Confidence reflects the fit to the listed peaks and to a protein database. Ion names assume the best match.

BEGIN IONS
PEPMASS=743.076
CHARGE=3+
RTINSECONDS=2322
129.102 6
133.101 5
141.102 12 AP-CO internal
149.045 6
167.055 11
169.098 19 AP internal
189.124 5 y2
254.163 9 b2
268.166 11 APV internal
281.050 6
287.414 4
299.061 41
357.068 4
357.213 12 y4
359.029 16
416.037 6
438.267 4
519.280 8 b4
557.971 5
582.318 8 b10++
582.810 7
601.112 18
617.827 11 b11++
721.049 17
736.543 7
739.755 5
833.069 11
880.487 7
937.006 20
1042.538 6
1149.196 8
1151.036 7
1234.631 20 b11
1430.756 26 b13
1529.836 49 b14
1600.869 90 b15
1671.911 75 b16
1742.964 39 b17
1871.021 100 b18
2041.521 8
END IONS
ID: RPHQPPPPQQAPVVAAAQPAVA (almost certain, 99%)
Modifications: none
Chemical formula: C100H159N31O27
Calculated mass: 2226.2022 Da
Explained intensity: 68%
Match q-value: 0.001
Protein match: Nucleus accumbens-associated protein 1 (NACC1, Q96RE7)
Residues whose order the peaks leave open: R1-P2, H3-Q4, P5-Q10, P12-V13, P19-A20, V21-A22

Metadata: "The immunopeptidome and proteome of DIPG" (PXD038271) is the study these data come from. Taxonomy: Homo sapiens. The peptides under study were measured in the absence of a protease digestion step.